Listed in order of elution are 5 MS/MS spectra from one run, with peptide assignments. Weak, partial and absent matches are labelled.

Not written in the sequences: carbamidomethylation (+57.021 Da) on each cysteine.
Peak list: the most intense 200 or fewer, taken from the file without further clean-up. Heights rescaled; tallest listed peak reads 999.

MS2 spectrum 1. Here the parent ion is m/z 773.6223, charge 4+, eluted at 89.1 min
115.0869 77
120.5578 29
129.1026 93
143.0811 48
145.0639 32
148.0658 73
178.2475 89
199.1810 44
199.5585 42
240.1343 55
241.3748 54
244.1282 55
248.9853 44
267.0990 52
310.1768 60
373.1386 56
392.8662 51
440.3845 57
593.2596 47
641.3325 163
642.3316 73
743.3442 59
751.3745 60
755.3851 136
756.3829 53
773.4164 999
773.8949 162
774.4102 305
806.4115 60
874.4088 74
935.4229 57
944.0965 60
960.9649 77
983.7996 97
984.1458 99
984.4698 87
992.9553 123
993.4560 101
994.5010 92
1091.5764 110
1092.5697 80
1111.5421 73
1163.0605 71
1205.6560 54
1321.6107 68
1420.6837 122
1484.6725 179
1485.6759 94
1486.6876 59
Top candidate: AATLDAHSQVLDEQKPM[Oxidation]EEQVNPSFYK
Confidence: 0.70
Next best: AATLDAHSQVLDEQKP[Oxidation]MEEQVNPSFYK 0.15
The site of the modification is ambiguous.
From protein: Glutamate dehydrogenase (gdh-1, Q23621)
Taxon: Caenorhabditis elegans
What each peak is under the best match:
115.0869	a2
129.1026	y1-H2O
143.0811	b2
244.1282	b3
310.1768	y2
373.1386	int(DEQ)
641.3325	y5
642.3316	y5 13C
755.3851	y6
756.3829	y6 13C
935.4229	y15(2+)
983.7996	y25(3+)
992.9553	y16(2+)
993.4560	y16(2+) 13C
994.5010	b10
1111.5421	y9
1163.0605	y19(2+)
1420.6837	y12-CH4SO
1484.6725	y12
1485.6759	y12 13C
1486.6876	y12 13C2

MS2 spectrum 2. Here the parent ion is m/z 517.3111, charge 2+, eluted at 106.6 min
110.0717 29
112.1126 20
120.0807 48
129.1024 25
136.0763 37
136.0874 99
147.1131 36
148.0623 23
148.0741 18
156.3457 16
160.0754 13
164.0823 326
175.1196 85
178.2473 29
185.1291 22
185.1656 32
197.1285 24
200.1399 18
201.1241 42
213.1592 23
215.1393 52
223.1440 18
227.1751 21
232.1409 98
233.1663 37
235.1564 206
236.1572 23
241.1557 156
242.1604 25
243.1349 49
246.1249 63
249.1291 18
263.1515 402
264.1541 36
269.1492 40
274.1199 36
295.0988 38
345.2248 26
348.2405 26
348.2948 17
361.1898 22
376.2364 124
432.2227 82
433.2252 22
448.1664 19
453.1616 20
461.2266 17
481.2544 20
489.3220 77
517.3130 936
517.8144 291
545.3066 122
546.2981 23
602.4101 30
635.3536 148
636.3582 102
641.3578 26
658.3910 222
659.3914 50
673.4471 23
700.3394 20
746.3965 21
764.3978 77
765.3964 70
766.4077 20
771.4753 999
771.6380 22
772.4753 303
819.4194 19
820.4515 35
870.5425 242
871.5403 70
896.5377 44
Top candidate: [Delta:H(2)C(2)]-HVILLAEGR
Confidence: 0.85
Next best: none found
Explained intensity: 76%
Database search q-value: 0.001
From protein: Adenosylhomocysteinase (ahcy-1, P27604)
Taxon: Caenorhabditis elegans
Order not shown by the fragments: none
What each peak is:
110.0717	immonium H
136.0874	a1
164.0823	b1
175.1196	y1
185.1291	int(LA)
185.1656	int(VI-CO)
213.1592	int(VI)
227.1751	int(IL)
232.1409	y2
235.1564	a2
236.1572	a2 13C
263.1515	b2
264.1541	b2 13C
348.2405	a3
376.2364	b3
432.2227	y4
433.2252	y4 13C
489.3220	b4
517.3130	precursor(2+)
517.8144	precursor(2+) 13C
545.3066	y5
602.4101	b5
641.3578	y6-NH3
658.3910	y6
659.3914	y6 13C
673.4471	b6
771.4753	y7
772.4753	y7 13C
870.5425	y8
871.5403	y8 13C

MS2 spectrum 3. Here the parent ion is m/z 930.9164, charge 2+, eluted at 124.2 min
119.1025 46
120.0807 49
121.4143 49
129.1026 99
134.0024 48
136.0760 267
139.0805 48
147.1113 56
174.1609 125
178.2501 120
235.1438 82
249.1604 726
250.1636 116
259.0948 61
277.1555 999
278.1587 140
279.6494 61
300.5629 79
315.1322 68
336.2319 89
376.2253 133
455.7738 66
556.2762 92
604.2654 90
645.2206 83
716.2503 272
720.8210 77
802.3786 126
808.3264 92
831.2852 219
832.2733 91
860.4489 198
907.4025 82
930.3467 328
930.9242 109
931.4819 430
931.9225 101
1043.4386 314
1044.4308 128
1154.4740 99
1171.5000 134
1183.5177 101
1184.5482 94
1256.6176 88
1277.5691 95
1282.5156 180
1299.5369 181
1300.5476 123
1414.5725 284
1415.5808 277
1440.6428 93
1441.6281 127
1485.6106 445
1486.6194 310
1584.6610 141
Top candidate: LYVADQQLVDAADETTA, carrying a potassium ion in place of a proton (+37.956 Da) at an undetermined site
Confidence: 0.90
Next best: none found
From protein: ATP-dependent RNA helicase cgh-1 (cgh-1, Q95YF3)
Taxon: Caenorhabditis elegans
What each peak is:
136.0760	immonium Y
249.1604	a2
250.1636	a2 13C
277.1555	b2
278.1587	b2 13C
315.1322	int(ADQ)
376.2253	b3
645.2206	y6
716.2503	y7
831.2852	y8
930.9242	precursor(2+)
1043.4386	y10
1154.4740	y11-NH3
1171.5000	y11
1282.5156	y12-NH3
1299.5369	y12
1300.5476	y12 13C
1414.5725	y13
1415.5808	y13 13C
1440.6428	b13
1485.6106	y14
1486.6194	y14 13C
1584.6610	y15

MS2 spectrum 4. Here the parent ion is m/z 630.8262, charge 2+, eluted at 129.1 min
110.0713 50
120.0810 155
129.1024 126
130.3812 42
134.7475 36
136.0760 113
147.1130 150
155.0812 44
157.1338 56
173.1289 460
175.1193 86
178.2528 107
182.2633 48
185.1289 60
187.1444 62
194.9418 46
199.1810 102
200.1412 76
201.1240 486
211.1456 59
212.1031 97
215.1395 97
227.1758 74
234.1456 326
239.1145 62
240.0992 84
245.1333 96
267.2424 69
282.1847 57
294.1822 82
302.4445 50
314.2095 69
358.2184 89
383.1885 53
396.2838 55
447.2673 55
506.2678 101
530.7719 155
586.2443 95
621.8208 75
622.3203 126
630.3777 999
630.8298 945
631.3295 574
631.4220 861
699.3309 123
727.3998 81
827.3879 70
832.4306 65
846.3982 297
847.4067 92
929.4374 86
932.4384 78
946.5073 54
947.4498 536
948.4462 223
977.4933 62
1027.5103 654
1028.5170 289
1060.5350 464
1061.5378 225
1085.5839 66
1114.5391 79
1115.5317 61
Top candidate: SLLTFLTNDSK, carrying a sodium ion in place of a proton (+21.982 Da) at an undetermined site
Confidence: 0.90
Next best: none found
What each peak is:
120.0810	immonium F
129.1024	y1-H2O
147.1130	y1
173.1289	a2
187.1444	int(LT-CO)
199.1810	int(LL-CO)
201.1240	b2
215.1395	int(LT)
227.1758	int(LL)
234.1456	y2
314.2095	b3
530.7719	y9(2+)
586.2443	y5
621.8208	precursor-H2O(2+)
622.3203	precursor-NH3(2+)
630.8298	precursor(2+)
631.3295	precursor(2+) 13C
699.3309	y6
846.3982	y7
847.4067	y7 13C
929.4374	y8-H2O
947.4498	y8
948.4462	y8 13C
1027.5103	b9
1028.5170	b9 13C
1060.5350	y9
1061.5378	y9 13C
1114.5391	b10

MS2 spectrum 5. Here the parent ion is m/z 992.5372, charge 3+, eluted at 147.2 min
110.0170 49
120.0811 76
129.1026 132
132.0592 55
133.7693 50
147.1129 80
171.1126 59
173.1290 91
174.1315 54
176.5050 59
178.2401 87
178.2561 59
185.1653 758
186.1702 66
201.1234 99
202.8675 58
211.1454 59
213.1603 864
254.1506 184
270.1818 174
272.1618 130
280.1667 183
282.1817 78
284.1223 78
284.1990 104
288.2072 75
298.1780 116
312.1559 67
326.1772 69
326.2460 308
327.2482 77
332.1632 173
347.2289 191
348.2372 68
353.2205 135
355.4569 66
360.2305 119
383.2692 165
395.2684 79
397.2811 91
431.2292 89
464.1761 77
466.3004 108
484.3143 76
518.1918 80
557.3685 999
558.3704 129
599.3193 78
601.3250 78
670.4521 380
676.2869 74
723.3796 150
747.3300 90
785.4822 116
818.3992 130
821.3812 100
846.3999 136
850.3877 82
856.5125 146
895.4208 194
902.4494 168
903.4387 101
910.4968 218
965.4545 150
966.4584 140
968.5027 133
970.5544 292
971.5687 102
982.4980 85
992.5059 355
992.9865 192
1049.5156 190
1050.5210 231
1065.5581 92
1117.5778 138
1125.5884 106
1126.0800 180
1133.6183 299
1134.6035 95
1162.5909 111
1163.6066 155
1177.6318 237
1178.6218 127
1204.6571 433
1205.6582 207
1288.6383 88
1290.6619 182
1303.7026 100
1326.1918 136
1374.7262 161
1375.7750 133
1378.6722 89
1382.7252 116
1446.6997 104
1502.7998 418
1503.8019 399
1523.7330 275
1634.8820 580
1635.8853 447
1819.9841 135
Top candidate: VILASLESLDN[Deamidated]GKPYAVAYNADLPLSIK
Confidence: 0.90
Next best: none found
Explained intensity: 52%
From protein: Aldehyde dehydrogenase domain-containing protein (alh-1, Q20780)
Taxon: Caenorhabditis elegans
Order not shown by the fragments: V1-I2, L6-E7, S8-N11, G12-K13, P14-V17, P24-L25, S26-I27
What each peak is:
129.1026	y1-H2O
147.1129	y1
171.1126	int(AV)
173.1290	int(SL-CO)
185.1653	a2
186.1702	a2 13C
201.1234	int(SL)
211.1454	int(LP)
213.1603	b2
254.1506	int(LAS-H2O)
270.1818	y5-H2O(2+)
272.1618	int(LAS)
280.1667	int(PLS-H2O)
298.1780	int(PLS)
326.2460	b3
327.2482	b3 13C
332.1632	int(PYA)
347.2289	y3
397.2811	b4
431.2292	int(PYAV)
464.1761	int(YNAD)
466.3004	b5-H2O
484.3143	b5
557.3685	y5
558.3704	y5 13C
670.4521	y6
785.4822	y7
856.5125	y8
910.4968	y17(2+)
970.5544	y9
1125.5884	y21(2+)
1133.6183	y10
1204.6571	y11
1205.6582	y11 13C
1634.8820	y15
1635.8853	y15 13C
1819.9841	y17

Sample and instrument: The specimen is from Caenorhabditis elegans. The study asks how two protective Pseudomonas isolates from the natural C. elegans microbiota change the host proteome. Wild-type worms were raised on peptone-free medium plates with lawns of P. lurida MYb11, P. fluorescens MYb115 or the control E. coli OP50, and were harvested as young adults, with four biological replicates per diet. Sample conditions: material: whole body; genotype: wild type; treatment: Escherichia coli OP50 (control); time: 12 h post L4 (young adult); medium: peptone-free medium plates. Proteins were proteolysed with trypsin. Peptides were fragmented with HCD and the spectra were recorded on Orbitrap Fusion Lumos.